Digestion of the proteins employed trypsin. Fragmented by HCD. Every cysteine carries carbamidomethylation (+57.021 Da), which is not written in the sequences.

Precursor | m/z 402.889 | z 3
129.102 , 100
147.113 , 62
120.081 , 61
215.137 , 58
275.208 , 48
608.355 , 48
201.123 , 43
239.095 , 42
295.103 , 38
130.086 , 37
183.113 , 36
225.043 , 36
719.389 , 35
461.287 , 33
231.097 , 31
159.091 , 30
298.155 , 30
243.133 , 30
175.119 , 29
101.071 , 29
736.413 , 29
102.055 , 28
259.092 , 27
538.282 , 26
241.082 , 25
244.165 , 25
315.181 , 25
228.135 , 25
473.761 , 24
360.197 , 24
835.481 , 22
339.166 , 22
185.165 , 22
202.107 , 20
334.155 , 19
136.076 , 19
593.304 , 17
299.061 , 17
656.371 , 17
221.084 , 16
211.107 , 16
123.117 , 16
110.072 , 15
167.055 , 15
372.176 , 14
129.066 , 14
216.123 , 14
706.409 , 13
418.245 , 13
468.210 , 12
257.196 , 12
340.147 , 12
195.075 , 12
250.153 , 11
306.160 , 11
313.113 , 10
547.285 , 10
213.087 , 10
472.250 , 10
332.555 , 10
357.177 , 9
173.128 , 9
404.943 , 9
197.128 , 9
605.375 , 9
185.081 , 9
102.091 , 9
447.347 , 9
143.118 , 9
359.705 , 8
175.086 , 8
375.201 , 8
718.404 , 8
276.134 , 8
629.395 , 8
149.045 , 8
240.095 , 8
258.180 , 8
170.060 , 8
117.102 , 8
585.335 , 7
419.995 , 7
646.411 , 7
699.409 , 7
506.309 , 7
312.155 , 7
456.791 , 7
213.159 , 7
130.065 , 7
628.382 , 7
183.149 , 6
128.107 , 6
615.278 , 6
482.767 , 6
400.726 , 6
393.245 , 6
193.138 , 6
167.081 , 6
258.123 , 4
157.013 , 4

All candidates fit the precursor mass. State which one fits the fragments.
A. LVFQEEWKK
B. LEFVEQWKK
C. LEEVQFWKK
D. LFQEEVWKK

Best fit: C

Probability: 99%
Explained peaks: 101.071 imm. Q; 102.055 imm. E; 120.081 imm. F; 129.102 y1-H2O; 130.086 y1-NH3; 147.113 y1; 159.091 imm. W; 215.137 a2; 243.133 b2; 257.196 y2-H2O; 258.180 y2-NH3; 275.208 y2; 339.166 int. EVQ-H2O; 357.177 int. EVQ; 360.197 y5-NH3++; 372.176 b3; 375.201 int. VQF; 418.245 y6++; 461.287 y3; 473.761 y7-H2O++; 482.767 y7++; 538.282 y8-H2O++; 547.285 y8++; 608.355 y4; 719.389 y5-NH3; 736.413 y5; 835.481 y6